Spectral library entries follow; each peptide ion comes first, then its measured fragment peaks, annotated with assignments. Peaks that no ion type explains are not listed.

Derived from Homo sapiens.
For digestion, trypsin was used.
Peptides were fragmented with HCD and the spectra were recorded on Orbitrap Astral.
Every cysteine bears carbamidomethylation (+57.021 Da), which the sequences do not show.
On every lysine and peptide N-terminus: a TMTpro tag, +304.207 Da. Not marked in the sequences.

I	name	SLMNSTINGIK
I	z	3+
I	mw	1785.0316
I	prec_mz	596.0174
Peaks
285.155  153 internal ING;
392.250  164 b1;
451.318  1000 y1;
505.330  317 b2;
564.408  158 y2;
621.423  174 y3;
636.371  250 b3;
735.469  272 y4;
837.446  117 b5;
920.479  240 b6-H2O
ID confidence: 0.99

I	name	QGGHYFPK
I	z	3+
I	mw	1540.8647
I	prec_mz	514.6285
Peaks
110.071  713 imm(H);
120.080  163 imm(F);
136.075  436 imm(Y);
274.689  186 y2^2;
305.214  61 cleaved tag;
342.690  1000 b4^2;
424.222  129 b5^2;
433.274  102 b1;
451.320  291 y1;
490.296  69 b2;
497.754  29 b6^2;
519.321  44 a3;
547.315  563 b3;
548.372  974 y2;
656.378  151 a4;
684.376  271 b4;
695.441  125 y3;
819.441  44 a5;
847.436  35 b5;
858.502  42 y4
ID confidence: 0.99